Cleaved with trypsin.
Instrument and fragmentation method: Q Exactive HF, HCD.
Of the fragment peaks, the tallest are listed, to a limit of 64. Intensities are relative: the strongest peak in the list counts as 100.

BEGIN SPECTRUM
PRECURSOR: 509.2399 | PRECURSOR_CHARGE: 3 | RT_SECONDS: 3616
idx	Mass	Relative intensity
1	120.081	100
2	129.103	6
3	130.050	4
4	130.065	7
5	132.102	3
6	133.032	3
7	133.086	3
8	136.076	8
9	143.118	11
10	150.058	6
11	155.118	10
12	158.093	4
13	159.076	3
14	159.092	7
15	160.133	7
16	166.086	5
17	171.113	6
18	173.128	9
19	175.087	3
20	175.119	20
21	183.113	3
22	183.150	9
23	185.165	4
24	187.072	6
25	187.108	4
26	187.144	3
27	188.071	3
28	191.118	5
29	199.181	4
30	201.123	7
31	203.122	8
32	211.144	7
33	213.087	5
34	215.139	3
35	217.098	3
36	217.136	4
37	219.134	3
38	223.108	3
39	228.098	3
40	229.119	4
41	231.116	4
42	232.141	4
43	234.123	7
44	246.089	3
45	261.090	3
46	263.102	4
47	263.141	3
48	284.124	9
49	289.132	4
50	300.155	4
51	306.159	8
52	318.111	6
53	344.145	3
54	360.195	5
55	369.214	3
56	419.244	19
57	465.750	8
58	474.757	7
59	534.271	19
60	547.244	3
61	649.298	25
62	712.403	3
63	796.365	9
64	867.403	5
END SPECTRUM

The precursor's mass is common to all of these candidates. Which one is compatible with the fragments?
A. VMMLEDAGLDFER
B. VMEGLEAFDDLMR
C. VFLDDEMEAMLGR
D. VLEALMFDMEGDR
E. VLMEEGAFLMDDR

The answer is B. b and y ions matched in the spectrum: 2 for A, 8 for B, 2 for C, 1 for D and 4 for E.

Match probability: 0.99
Peak labels:
120.081: Imm-F
649.298: y5
175.119: y1
534.271: y4
419.244: y3
143.118: internal GL-CO
796.365: y6
203.122: a2
306.159: y2
201.123: internal DL-CO
318.111: internal MEG
187.072: internal EG
171.113: internal GL
867.403: y7
289.132: y2-NH3
300.155: internal EGL
229.119: internal DL
263.102: internal FD
231.116: b2
158.093: y1-NH3
261.090: internal ME
344.145: internal DDL
159.076: internal EG-CO